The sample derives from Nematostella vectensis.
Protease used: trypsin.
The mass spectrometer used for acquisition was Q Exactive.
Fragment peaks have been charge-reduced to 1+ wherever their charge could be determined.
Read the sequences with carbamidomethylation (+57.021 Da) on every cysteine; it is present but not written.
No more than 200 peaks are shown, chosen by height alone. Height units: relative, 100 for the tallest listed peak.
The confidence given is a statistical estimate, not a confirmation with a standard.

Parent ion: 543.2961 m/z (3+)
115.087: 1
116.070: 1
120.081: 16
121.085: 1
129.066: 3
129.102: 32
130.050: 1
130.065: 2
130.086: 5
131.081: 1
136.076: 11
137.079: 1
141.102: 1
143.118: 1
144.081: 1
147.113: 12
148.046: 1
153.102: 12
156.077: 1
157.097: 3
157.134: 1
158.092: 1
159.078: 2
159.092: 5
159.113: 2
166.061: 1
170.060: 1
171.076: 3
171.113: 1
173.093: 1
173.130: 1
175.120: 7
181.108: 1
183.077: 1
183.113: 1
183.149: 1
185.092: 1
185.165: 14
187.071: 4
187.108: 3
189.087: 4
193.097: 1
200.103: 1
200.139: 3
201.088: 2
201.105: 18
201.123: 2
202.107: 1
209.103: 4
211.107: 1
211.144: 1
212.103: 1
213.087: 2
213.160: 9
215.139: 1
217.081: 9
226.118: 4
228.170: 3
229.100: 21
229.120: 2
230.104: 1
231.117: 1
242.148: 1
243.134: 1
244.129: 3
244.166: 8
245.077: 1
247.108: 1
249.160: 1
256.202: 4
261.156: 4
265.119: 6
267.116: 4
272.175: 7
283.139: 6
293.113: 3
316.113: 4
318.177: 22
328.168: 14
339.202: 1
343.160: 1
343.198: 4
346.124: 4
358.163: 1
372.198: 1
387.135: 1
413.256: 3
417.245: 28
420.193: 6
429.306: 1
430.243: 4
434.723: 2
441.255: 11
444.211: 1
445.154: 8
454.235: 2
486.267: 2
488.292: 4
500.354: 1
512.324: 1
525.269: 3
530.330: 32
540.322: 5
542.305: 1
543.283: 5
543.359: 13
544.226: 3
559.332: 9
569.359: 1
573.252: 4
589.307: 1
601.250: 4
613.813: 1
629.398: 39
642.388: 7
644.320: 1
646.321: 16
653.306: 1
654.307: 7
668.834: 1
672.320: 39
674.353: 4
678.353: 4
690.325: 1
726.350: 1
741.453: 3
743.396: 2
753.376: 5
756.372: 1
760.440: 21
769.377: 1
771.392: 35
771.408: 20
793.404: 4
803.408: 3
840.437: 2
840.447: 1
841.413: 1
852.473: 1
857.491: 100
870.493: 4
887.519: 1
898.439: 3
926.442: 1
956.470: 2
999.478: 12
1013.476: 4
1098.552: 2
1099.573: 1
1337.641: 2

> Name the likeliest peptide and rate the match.
VKDAEEVPMVLVGNK
Certainty: very high

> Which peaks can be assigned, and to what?
129.102 y1-H2O, 130.086 y1-NH3, 131.081 y2²⁺, 147.113 y1, 157.097 internal VG, 159.078 internal DA-CO, 173.093 internal AE-CO, 183.077 internal AE-H2O, 185.165 internal VL-CO, 187.071 internal DA, 201.088 internal AE, 201.105 internal PM-CO, 201.123 internal EV-CO, 202.107 internal PM-CO M+1, 211.107 internal EV-H2O, 211.144 b2-NH3, 213.160 internal VL, 228.170 b2, 229.100 internal PM, 229.120 internal EV, 230.104 internal PM M+1, 231.117 internal MV, 244.129 y2-NH3, 261.156 y2, 316.113 internal DAE, 318.177 y3, 328.168 internal VPM, 343.198 b3, 358.163 internal EEV, 417.245 y4, 434.723 b8²⁺, 441.255 internal PMVL, 444.211 internal KDAE, 445.154 internal DAEE, 525.269 b5-H2O, 530.330 y5, 540.322 internal PMVLV, 629.398 y6, 654.307 b6-H2O, 672.320 b6, 743.396 a7, 753.376 b7-H2O, 760.440 y7, 771.392 b7, 857.491 y8, 999.478 b9, 1098.552 b10

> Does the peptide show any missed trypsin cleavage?
1 left uncut: after K2.